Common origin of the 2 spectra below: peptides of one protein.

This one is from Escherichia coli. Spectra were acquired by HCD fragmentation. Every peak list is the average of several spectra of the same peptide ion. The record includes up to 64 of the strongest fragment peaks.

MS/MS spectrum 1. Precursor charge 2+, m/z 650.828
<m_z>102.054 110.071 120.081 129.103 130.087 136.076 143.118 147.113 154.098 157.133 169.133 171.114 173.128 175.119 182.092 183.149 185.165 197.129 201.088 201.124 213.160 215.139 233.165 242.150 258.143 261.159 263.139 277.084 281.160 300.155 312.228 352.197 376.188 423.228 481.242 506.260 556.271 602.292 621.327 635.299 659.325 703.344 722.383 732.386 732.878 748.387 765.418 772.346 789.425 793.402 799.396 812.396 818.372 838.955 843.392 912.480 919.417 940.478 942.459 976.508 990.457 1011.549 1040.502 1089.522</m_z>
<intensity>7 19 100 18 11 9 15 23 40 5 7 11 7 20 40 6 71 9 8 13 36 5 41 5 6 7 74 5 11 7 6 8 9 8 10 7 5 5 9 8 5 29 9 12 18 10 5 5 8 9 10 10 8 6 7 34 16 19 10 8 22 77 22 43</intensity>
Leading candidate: FIDILEM(+15.99)FEK, confident
Assignments:
* 102.054 = imm. E
* 120.081 = imm. F
* 129.103 = y1-H2O
* 130.087 = y1-NH3
* 147.113 = y1
* 233.165 = a2
* 258.143 = y2-H2O
* 261.159 = b2
* 376.188 = b3
* 423.228 = y3
* 506.260 = y4-CH4SO
* 635.299 = y5-CH4SO
* 748.387 = y6-CH4SO
* 812.396 = y6
* 976.508 = y8-CH4SO
* 1040.502 = y8

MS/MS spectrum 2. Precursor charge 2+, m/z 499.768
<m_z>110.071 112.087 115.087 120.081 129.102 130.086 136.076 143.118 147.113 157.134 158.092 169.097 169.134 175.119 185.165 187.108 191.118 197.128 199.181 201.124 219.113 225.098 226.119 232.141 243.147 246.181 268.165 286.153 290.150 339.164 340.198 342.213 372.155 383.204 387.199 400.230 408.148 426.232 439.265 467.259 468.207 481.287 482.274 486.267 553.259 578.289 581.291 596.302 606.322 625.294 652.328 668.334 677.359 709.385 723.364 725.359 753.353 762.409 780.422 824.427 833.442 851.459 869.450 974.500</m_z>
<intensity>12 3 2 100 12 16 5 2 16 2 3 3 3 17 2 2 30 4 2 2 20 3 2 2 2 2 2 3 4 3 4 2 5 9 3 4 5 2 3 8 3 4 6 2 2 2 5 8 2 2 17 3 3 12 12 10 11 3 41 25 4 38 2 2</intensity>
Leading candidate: FAALEAAGVK with a sodium ion in place of a proton (+21.982 Da) (unlocalised), confident
Assignments:
* 120.081 = imm. F
* 129.102 = y1-H2O
* 130.086 = y1-NH3
* 147.113 = y1
* 191.118 = a2
* 219.113 = b2
* 246.181 = y2
* 290.150 = b3
* 426.232 = y9^2
* 578.289 = y6-H2O
* 596.302 = y6
* 625.294 = b6
* 709.385 = y7
* 725.359 = a8
* 753.353 = b8
* 762.409 = y8-H2O
* 780.422 = y8
* 833.442 = y9-H2O
* 851.459 = y9

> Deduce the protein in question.
Succinate--CoA ligase [ADP-forming] subunit alpha (sucD, P0AGE9).

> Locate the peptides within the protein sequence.
FIDILEMFEK (188-197), FAALEAAGVK (263-272).

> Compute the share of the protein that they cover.
20 of 289 residues covered (7%).